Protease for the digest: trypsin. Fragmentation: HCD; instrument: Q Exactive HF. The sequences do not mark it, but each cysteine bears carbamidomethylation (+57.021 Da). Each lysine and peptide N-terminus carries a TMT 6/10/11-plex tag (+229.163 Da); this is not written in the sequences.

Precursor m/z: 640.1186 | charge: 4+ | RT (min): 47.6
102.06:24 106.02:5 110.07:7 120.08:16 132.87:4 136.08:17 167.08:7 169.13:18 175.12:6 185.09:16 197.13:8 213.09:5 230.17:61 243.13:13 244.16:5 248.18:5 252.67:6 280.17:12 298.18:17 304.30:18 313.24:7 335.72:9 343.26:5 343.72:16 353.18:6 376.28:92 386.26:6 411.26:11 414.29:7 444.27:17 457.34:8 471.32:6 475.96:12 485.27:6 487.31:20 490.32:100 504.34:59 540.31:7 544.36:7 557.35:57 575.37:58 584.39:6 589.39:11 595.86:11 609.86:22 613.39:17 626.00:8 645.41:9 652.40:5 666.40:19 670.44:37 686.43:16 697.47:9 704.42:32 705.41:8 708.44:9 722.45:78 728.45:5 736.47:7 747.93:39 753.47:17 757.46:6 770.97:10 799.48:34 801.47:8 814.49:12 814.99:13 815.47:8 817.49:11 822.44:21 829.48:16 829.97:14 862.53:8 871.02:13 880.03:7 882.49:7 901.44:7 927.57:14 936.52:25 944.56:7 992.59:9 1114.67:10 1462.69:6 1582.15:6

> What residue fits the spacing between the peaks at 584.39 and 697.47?
The peaks are 113.08 apart, matching leucine or isoleucine (L/I) with residue mass 113.08.

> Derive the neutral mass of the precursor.
2556.445 Da, i.e. (m/z − 1.00728) × 4.

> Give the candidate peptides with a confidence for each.
QLLLTEGPHLYYVDPVNK [98%]

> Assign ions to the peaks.
y(1) +K at 376.28; y(2) +N at 490.32; y(3) +V at 589.39; y(4) +P at 686.43; y(4)++ at 343.72; y(5) +D at 801.47; b(2) +QL at 471.32; b(3) +L at 584.39; b(4) +L at 697.47; b(6) +TE at 927.57; b(9)++ +GPH at 609.86; b(10)++ +L at 666.40; b(11)++ +Y at 747.93; b(12)++ +Y at 829.48; b(14)++ +VD at 936.52; E immonium at 102.06; H immonium at 110.07; Y immonium at 136.08; whole tag at 230.17
Likely co-fragmented peptide: VDIIETSVKPSILEAQK (4+), giving b(2) at 444.27; y(2) at 504.34; b(3) at 557.35; y(3) at 575.37; b(4) at 670.44; y(4) at 704.42; b(5) at 799.48; y(8) at 1114.67